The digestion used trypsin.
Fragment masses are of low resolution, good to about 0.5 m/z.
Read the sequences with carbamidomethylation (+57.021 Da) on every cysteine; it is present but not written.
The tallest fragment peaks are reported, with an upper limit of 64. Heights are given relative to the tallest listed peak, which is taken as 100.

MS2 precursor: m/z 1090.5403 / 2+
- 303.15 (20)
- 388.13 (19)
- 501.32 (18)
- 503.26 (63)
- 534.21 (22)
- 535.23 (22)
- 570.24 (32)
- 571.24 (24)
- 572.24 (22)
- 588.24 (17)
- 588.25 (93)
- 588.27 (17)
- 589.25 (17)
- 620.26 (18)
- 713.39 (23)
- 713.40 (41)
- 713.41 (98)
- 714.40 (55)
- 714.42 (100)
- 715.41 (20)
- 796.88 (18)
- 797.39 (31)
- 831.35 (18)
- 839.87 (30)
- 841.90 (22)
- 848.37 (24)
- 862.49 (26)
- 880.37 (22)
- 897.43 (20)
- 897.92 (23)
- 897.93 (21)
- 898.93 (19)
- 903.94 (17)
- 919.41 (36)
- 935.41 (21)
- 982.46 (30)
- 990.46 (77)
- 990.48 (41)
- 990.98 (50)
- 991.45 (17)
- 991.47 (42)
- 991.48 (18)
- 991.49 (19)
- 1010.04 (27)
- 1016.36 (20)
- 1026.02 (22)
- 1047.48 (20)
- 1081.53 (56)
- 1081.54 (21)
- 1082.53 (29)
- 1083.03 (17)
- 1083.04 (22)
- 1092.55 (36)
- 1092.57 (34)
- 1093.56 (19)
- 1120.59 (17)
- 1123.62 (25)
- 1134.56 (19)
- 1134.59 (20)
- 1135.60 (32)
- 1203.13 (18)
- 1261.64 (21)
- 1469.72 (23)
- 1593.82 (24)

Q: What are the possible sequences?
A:
* TVWNSPYAQSDAFPLTVQR 0.99

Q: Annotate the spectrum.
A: y2 at 303.15, b4 at 501.32, y4 at 503.26, b5-H2O at 570.24, b5 at 588.25, y6 at 713.41, y6 isotope at 714.40, y14(2+) at 797.39, b7-NH3 at 831.35, b7 at 848.37, y16(2+) at 897.92, b8 at 919.41, y17(2+) at 990.46, b9 at 1047.48, precursor-H2O(2+) at 1081.53, b10 at 1134.59, y11 at 1261.64

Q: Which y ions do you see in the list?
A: y2, y4, y6, y11, y14, y16 and y17.

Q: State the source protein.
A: 2-oxoglutarate decarboxylase (2-ogdc, A0A2Z5WHY1), residues 405 to 423.

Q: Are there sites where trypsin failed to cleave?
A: The peptide contains none.